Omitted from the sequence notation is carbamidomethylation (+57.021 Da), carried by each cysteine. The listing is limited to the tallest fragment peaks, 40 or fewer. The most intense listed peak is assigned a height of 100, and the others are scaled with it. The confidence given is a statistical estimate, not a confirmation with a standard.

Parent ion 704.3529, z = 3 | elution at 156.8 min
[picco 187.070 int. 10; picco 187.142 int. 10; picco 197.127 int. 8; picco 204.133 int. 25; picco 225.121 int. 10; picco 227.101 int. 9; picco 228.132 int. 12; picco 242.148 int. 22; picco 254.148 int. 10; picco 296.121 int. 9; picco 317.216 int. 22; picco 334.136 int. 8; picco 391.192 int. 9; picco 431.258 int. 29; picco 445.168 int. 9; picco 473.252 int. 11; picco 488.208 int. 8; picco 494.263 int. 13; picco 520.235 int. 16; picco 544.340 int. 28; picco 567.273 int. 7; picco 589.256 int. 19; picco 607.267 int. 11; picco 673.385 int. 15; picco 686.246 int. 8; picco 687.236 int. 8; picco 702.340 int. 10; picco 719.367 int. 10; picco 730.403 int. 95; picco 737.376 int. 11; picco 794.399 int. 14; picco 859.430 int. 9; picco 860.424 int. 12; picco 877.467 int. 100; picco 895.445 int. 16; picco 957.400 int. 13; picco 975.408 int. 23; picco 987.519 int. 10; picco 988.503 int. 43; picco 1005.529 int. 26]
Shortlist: {"QLS(+79.97)PESLGTLQFGELNLGK": 0.80, "QLSPES(+79.97)LGTLQFGELNLGK": 0.20}
Too few site-determining ions to place the modification firmly.
Assigned peaks under the best match: 204.133 y2, 317.216 y3, 431.258 y4, 544.340 y5, 673.385 y6, 730.403 y7, 877.467 y8, 1005.529 y9, 242.148 b2, 987.519 y9-H2O, 988.503 y9-NH3, 494.263 y9-H2O++, 225.121 b2-NH3, 737.376 b7-H3PO4, 794.399 b8-H3PO4, 895.445 b9-H3PO4, 975.408 b9-H2O, 187.070 int(GE), 227.101 int(PE), 228.132 int(LN), 334.136 int(FGE)

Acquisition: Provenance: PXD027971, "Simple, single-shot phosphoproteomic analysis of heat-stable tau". Species in the dataset: Macaca mulatta and Rattus norvegicus. Heat-stable (boiled, high salt, beta-mercaptoethanol) brain lysate; DTT or TCEP reduction, iodoacetamide alkylation, trypsin digestion, C18 desalting; total or TiO2-enriched phosphopeptides; nanoAcquity C18 140 min gradient, Q Exactive Plus, top-20 DDA HCD. Conditions of this sample: material: dorsolateral prefrontal cortex; time: 15.5 years of age; age group: young; extract: heat-stable fraction, TiO2 phosphopeptide enrichment. Proteins were cut into peptides with trypsin.